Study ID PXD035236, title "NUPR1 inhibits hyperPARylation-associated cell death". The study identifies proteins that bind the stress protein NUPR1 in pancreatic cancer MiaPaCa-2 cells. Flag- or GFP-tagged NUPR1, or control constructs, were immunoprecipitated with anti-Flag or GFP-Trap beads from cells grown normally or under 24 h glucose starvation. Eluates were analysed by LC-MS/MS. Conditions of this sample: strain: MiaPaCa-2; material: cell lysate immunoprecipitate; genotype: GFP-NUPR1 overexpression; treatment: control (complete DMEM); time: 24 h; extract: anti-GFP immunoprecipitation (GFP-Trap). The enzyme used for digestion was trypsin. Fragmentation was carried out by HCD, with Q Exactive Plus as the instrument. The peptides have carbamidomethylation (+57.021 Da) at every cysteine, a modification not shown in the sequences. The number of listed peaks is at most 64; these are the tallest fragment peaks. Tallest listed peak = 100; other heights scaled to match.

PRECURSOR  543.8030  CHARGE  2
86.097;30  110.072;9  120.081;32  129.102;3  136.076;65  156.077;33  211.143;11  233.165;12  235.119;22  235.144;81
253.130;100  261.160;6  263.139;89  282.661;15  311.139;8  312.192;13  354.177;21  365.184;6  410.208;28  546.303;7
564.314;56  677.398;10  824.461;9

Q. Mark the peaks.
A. 156.077 is y1, 253.130 is y2, 354.177 is y3, 564.314 is y5, 282.661 is y5++, 677.398 is y6, 824.461 is y7, 263.139 is b2, 410.208 is b3, 235.119 is y2-H2O, 546.303 is y5-H2O, 235.144 is a2, 211.143 is int LP, 233.165 is int FL-CO, 261.160 is int FL, 311.139 is int YF, 312.192 is int PIT, 86.097 is imm L/I, 110.072 is imm H, 120.081 is imm F, 136.076 is imm Y

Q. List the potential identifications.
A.
* VYFLPITPH (0.99)

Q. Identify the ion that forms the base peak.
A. At m/z 253.130 the ion is y2, which denotes the last 2 residues (PH), charge 1+.